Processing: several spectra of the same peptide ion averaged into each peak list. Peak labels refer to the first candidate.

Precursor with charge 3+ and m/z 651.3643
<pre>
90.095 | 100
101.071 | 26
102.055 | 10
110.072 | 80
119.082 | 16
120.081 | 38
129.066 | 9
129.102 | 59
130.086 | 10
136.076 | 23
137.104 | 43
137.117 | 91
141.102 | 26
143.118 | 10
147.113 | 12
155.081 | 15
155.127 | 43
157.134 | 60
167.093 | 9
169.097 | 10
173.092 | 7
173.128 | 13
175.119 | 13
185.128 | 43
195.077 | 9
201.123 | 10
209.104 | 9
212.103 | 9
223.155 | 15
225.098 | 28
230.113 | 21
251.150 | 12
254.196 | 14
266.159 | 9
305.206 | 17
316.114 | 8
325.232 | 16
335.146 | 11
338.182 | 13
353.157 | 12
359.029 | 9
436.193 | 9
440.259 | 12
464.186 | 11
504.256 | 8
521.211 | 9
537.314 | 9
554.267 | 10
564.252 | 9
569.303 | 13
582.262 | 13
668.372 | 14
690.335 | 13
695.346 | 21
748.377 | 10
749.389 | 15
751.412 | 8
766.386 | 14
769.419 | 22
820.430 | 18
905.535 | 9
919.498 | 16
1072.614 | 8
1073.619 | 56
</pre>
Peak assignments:
y1 155.127
y2 254.196
y3 325.232
y4 440.259
y5 569.303
y6 668.372
y7 769.419
y8 905.535
y10 1073.619
y10^2 537.314
b2 185.128
b7 766.386
y1-18 137.117
y7-18 751.412
b7-18 748.377
a2 157.134
internal-PAK[+8.0142] 305.206
internal-EDA 316.114
internal-QSH-18 335.146
internal-SHI 338.182
internal-QSH 353.157
immonium Q 101.071
immonium E 102.055
immonium H 110.072
Best candidate: LATQQSHIPAK[+8.0142]TVEDAVK[+8.0142]
Estimated confidence: confident
Modifications: a heavy SILAC label on K11 and a heavy SILAC label on K18 | Molecular formula: C72[13C]12H142N20[15N]4O28 | Calculated mass: 1951.0709 Da | Matched intensity: 46% | Bond coverage: 11 of 17 | Protein: Integration host factor subunit beta (ihfB, P0A6Y1) | Location: 10-27 | Order taken from the database: L1-A2, T3-H7, P9-A10

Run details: The sample material stems from Escherichia coli. Fragmentation | HCD.